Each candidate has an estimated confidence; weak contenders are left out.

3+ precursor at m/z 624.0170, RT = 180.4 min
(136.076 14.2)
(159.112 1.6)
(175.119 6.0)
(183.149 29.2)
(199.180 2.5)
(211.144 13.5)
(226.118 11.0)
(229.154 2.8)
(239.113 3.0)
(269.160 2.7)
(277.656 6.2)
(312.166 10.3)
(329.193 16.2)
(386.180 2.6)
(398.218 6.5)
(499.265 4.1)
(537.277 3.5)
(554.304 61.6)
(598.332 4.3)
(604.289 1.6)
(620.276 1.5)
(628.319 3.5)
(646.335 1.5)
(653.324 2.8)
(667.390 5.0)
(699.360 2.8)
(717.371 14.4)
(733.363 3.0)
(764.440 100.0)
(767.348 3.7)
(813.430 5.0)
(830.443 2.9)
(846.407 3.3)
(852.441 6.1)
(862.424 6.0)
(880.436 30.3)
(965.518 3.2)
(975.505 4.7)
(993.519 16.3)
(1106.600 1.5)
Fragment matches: [(175.12, "y1"), (329.19, "y3"), (554.30, "y5"), (277.66, "y5++"), (667.39, "y6"), (764.44, "y7"), (398.22, "b3"), (499.27, "b4"), (646.34, "b5"), (717.37, "b6"), (880.44, "b7"), (993.52, "b8"), (1106.60, "b9"), (312.17, "y3-NH3"), (537.28, "y5-NH3"), (628.32, "b5-H2O"), (699.36, "b6-H2O"), (862.42, "b7-H2O"), (975.51, "b8-H2O"), (852.44, "a7"), (965.52, "a8"), (183.15, "int. IP-CO"), (211.14, "int. IP"), (226.12, "int. PQ"), (239.11, "int. HT"), (386.18, "int. FHT"), (136.08, "Imm-Y")]
Peptide call: IFHTFAYLIPLPQPGR
Est. probability: 99%
Mods: none | Chemical formula: C92H136N22O20 | Monoisotopic mass: 1869.0301 Da | Precursor mass error: -0.5 ppm | Bond coverage: 11 of 15 | Source protein: Microsomal glutathione S-transferase 1 (MGST1, B5G0B4)

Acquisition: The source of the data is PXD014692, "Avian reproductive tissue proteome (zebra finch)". The sample material stems from Taeniopygia guttata. Cleavage enzyme: trypsin. Fragment spectra were generated by HCD and measured on Q Exactive.